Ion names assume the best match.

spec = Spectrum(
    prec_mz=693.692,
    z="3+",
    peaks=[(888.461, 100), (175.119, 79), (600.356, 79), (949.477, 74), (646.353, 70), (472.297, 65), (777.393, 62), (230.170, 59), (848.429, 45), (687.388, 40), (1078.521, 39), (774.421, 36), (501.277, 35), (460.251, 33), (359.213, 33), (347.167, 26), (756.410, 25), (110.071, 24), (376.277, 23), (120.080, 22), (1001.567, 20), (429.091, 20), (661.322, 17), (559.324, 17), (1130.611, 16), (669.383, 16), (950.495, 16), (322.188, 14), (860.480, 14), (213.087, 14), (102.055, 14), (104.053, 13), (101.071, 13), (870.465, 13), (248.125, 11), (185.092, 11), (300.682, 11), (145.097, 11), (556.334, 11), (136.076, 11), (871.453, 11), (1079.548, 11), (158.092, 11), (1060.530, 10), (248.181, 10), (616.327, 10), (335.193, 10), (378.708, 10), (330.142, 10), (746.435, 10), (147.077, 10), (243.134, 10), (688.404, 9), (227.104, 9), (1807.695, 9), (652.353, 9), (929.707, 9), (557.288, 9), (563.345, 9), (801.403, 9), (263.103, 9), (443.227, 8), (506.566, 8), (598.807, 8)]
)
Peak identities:
| m/z | ion |
|---|---|
| 175.119 | y1 +R |
| 347.167 | y3 +GD |
| 460.251 | y4 +I |
| 559.324 | y5 +V |
| 646.353 | y6 +S |
| 777.393 | y7 +M |
| 848.429 | y8 +A |
| 949.477 | y9 +T |
| 1078.521 | y10 +E |
| 359.213 | b1 +[TMT6plex]-E |
| 472.297 | b2 +I |
| 600.356 | b3 +Q |
| 687.388 | b4 +S |
| 774.421 | b5 +S |
| 888.461 | b6 +N |
| 158.092 | y1-NH3 |
| 330.142 | y3-NH3 |
| 443.227 | y4-NH3 |
| 669.383 | b4-H2O |
| 756.410 | b5-H2O |
| 243.134 | int(LE) |
| 101.071 | immonium Q |
| 102.055 | immonium E |
| 104.053 | immonium M |
| 230.170 | whole tag |
Matches: {"[TMT6plex]-EIQSSNLETAMSVIGDR": "99%"}
Chemical formula: C83[13C]4H148N23[15N]O32S; Cleavages seen: 15 of 16; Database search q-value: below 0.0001; Species: Rattus norvegicus; Observed mass: 2078.054 Da

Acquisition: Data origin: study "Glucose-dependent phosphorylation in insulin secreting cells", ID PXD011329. The sample analysed here came from Rattus norvegicus. The enzyme used for digestion was trypsin. MS instrument: LTQ Orbitrap Elite.